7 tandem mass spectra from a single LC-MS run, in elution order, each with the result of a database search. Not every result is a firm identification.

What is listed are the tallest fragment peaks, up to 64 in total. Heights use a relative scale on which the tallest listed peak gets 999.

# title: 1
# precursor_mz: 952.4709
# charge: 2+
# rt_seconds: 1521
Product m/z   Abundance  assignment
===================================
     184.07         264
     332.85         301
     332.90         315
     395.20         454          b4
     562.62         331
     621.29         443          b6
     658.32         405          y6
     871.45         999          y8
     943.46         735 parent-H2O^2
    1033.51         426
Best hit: SLGHPEPLSN[Deamidated]GRPQGNSR
Estimated confidence: possible

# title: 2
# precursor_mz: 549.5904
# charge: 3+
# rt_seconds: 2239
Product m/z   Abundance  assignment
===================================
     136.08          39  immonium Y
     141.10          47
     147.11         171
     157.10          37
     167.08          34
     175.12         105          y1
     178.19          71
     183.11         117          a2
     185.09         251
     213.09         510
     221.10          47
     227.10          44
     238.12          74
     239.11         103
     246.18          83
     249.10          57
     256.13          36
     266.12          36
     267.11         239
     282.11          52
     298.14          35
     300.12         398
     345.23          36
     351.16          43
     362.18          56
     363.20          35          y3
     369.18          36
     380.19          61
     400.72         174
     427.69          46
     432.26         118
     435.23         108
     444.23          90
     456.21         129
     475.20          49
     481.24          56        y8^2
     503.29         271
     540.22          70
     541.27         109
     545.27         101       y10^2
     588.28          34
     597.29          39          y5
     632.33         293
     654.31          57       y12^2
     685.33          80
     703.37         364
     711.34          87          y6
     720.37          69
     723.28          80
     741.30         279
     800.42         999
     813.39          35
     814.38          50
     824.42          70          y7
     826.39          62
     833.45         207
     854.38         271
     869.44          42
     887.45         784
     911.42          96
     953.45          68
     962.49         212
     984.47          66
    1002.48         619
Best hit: E[Dehydrated]VESMGAHLNAYSTR
Estimated confidence: unlikely
Runners-up: EVE[Dehydrated]SMGAHLNAYSTR [unlikely]
Same sequence; the site is what is uncertain.

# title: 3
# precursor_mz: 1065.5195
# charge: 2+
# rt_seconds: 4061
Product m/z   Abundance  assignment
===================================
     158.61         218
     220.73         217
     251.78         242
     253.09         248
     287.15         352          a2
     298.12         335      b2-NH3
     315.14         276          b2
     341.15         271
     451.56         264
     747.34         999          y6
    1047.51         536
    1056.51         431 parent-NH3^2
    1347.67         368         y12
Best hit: QWVSSGHTLLTATPQDMEK isolated at M+1
Estimated confidence: possible

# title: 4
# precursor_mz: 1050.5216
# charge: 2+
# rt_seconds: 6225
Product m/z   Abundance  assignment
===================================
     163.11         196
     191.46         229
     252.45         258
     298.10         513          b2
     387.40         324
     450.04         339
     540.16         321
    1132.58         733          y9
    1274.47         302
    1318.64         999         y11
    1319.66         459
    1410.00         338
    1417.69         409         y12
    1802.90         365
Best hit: HC[Carbamidomethyl]ALSLVGEPIMYPEINR isolated at M+1
Estimated confidence: possible

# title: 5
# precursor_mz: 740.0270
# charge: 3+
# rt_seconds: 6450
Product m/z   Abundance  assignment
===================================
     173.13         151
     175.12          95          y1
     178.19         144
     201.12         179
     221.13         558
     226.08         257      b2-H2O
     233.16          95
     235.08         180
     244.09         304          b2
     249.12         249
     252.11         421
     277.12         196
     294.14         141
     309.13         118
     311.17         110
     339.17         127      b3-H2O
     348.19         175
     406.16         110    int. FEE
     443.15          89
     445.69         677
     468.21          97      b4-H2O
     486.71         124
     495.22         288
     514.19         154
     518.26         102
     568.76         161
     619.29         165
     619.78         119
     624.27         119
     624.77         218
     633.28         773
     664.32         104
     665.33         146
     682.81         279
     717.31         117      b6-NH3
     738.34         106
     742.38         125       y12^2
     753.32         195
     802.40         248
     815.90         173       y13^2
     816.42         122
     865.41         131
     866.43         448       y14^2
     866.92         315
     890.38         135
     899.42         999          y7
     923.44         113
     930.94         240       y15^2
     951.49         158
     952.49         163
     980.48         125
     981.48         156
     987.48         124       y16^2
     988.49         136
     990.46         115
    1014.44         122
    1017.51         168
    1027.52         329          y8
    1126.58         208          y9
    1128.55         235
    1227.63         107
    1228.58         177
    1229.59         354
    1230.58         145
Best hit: ENLETFEEVVKPMMEHVR isolated at M+1
Estimated confidence: confident

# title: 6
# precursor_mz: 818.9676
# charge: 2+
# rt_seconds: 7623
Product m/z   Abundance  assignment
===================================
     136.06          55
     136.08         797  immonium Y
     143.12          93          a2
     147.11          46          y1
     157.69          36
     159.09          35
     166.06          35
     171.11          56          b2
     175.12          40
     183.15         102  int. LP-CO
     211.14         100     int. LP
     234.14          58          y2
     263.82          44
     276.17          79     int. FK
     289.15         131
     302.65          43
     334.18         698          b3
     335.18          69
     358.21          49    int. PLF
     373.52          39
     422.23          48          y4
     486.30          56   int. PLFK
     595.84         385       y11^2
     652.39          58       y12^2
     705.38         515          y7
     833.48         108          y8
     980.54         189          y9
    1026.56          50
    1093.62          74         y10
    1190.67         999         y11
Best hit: GLYLPLFKPSVSTSK
Estimated confidence: confident

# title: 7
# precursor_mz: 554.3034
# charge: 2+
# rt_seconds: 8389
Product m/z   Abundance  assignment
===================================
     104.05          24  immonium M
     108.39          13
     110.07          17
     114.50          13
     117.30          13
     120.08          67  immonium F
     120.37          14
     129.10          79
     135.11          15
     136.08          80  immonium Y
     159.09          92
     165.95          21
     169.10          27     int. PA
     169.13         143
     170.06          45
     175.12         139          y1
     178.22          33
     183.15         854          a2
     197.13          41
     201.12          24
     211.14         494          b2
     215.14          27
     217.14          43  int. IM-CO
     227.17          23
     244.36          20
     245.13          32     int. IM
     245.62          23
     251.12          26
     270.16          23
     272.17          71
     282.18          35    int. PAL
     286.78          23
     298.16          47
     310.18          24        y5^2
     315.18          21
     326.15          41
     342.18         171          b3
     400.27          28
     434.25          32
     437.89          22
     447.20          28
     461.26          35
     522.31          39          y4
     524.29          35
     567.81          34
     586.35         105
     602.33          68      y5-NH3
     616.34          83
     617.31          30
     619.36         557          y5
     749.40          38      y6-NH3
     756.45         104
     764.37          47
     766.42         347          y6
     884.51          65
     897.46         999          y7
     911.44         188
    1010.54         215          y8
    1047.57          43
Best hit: PIMFPALYR
Estimated confidence: confident

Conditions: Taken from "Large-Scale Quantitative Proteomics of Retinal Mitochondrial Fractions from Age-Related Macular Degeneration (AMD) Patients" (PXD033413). Sampled organism(s): Homo sapiens. Conditions of this sample: material: retinal pigment epithelium, organelle-enriched fraction; clinical group: no AMD (Minnesota Grading System stage 1). Peptides were produced with trypsin as the protease. The instrument was Orbitrap Fusion Lumos.